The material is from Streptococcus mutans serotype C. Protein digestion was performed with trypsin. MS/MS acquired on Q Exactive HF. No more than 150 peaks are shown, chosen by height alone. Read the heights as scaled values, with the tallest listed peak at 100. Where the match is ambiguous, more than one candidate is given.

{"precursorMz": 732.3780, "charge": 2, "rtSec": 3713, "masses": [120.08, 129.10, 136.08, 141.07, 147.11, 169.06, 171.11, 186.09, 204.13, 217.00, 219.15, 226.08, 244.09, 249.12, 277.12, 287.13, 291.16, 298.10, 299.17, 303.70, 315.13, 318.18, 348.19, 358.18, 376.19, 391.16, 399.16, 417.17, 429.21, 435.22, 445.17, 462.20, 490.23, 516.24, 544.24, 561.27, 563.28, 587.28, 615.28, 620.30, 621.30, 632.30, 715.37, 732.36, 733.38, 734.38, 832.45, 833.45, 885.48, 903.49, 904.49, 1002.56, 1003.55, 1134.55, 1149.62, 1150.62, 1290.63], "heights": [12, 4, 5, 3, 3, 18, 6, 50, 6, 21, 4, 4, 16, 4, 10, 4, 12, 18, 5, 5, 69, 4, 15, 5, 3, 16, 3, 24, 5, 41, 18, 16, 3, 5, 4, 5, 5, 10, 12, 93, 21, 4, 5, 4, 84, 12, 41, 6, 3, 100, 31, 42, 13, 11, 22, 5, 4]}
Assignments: 120.08 [Imm-F], 129.10 [y1-H2O], 147.11 [y1], 169.06 [b2-NH3], 171.11 [int. VA], 186.09 [b2], 204.13 [y2], 226.08 [int. NE-H2O], 244.09 [int. NE], 249.12 [int. EF-CO], 277.12 [int. EF], 287.13 [a3], 291.16 [y3], 298.10 [b3-NH3], 299.17 [int. LGQ], 315.13 [b3], 318.18 [int. FVA], 348.19 [y4], 358.18 [int. EFV-H2O], 376.19 [int. EFV], 391.16 [int. NEF], 435.22 [y5], 445.17 [b4-NH3], 462.20 [b4], 490.23 [int. NEFV], 544.24 [b5-NH3], 561.27 [b5], 563.28 [y6], 615.28 [b6-NH3], 620.30 [y7], 621.30 [y7 iso1], 632.30 [b6], 715.37 [y8-H2O], 832.45 [y9], 833.45 [y9 iso1], 885.48 [y10-H2O], 903.49 [y10], 904.49 [y10 iso1], 1002.56 [y11], 1149.62 [y12], 1150.62 [y12 iso1]
Suggested sequence: ANEFVAVLGQSGSGK
Match confidence: confident
Molecular formula: C63H102N18O22; Error: -0.1 ppm; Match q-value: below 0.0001; Neutral mass: 1462.741 Da; Order taken from the database: A1-N2, V7-L8